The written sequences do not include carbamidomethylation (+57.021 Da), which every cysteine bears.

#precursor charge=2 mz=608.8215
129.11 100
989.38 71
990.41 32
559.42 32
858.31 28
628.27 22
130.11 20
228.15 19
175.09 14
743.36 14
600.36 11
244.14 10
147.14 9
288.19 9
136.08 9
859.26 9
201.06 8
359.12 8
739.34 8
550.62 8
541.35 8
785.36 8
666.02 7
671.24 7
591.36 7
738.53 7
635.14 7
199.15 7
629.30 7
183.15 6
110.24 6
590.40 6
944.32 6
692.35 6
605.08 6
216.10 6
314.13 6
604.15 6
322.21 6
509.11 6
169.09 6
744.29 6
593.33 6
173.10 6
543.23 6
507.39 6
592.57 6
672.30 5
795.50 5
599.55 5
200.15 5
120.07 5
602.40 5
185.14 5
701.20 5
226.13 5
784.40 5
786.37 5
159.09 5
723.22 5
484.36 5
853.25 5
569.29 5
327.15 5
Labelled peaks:
- y1 +R, 175.09
- y2 +I, 288.19
- y4 +PV, 484.36
- y5 +G, 541.35
- y6 +S, 628.27
- y7 +D, 743.36
- y8 +D, 858.31
- y9 +M, 989.38
- y10²⁺ +K, 559.42
- b2 +VK, 228.15
- b3 +M, 359.12
- y6 M+1, 629.30
- y7 M+1, 744.29
- y8 M+1, 859.26
- y9 M+1, 990.41
Proposed sequence: VKMDDSGPVIR - 99%
PTMs: none; Theoretical neutral mass: 1215.6282 Da; Explained intensity: 41%; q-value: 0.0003; Protein's organism: Drosophila melanogaster; Neutral mass: 1215.628 Da

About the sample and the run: The study's record names Drosophila melanogaster and Homo sapiens. For digestion, trypsin was used. MS instrument: Orbitrap Fusion. MS2 resolution: low (0.5 m/z tolerance).